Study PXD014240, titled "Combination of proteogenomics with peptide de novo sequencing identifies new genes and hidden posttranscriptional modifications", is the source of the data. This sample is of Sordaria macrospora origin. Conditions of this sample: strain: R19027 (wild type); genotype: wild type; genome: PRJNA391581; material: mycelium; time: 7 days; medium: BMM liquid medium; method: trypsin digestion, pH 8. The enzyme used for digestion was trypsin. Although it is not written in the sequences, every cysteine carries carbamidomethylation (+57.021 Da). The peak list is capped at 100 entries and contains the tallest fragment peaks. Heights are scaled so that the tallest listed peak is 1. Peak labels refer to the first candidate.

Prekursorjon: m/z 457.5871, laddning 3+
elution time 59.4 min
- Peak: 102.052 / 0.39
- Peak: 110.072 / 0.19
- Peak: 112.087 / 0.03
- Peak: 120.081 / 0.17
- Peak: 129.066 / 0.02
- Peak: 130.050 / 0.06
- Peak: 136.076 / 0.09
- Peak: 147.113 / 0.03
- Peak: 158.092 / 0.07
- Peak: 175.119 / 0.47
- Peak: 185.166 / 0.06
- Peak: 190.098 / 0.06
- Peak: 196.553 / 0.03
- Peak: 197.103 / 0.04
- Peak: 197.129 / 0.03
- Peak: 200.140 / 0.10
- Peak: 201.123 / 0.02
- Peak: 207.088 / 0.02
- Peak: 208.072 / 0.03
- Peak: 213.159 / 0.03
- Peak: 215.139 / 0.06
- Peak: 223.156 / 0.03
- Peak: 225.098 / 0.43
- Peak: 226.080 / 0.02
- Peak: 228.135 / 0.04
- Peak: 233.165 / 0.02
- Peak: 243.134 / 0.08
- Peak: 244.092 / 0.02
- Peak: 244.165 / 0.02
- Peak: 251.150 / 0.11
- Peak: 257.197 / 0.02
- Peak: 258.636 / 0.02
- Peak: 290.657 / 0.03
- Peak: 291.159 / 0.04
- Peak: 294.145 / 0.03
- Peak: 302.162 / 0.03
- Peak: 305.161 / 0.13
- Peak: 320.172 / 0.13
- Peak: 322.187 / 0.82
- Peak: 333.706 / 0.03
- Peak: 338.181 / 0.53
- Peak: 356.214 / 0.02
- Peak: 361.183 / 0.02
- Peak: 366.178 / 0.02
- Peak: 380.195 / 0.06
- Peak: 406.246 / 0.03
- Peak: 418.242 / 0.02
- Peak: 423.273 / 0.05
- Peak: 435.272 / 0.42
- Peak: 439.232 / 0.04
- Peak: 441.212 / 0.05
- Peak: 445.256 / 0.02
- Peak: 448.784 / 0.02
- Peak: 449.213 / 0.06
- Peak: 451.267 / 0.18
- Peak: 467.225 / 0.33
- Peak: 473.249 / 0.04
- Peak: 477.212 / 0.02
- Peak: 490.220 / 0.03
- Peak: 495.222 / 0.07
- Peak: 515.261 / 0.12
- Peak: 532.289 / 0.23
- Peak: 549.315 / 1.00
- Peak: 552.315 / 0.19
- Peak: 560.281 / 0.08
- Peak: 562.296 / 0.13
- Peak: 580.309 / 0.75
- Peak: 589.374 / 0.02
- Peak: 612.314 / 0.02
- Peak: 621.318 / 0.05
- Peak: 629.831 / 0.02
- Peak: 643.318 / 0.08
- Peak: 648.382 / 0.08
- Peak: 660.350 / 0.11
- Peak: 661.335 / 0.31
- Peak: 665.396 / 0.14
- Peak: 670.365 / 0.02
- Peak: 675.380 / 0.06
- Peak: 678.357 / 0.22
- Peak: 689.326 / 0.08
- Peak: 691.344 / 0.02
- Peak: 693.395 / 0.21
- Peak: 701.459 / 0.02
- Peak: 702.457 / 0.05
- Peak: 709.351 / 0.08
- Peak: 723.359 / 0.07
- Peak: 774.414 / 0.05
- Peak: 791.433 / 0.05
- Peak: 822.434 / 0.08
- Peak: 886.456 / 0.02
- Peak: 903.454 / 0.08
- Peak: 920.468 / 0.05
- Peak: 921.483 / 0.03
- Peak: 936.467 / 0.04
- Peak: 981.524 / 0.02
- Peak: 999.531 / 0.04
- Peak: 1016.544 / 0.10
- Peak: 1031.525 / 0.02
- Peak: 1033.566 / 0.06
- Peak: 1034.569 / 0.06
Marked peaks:
110.07	imm. H
112.09	imm. R-NH3
120.08	imm. F
158.09	y1-NH3
175.12	y1
197.10	internal SH-CO
200.14	internal NL-CO
201.12	b2
207.09	internal SH-H2O
215.14	internal LE-CO
223.16	internal HL-CO
225.10	internal SH
228.14	internal NL
243.13	internal LE
244.09	internal EN
251.15	internal HL
290.66	b5++
305.16	y2-NH3
320.17	b3-H2O
322.19	y2
338.18	b3
380.20	internal HLE
418.24	y3-NH3
423.27	a4
435.27	y3
451.27	b4
467.23	internal SHLE
532.29	y4-NH3
549.32	y4
552.32	a5
562.30	b5-H2O
580.31	b5
660.35	y5-H2O
661.34	y5-NH3
665.40	a6
675.38	b6-H2O
678.36	y5
693.40	b6
774.41	y6-NH3
791.43	y6
822.43	b7
903.45	y7-NH3
920.47	y7
936.47	b8
1016.54	y8-NH3
1033.57	y8
1034.57	y8 13C
First choice: ISHLELENLFR, secure
Calculated monoisotopic mass: 1369.7354 Da
Explained intensity: 78%
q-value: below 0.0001
Order not fixed by the main ion series: I1-S2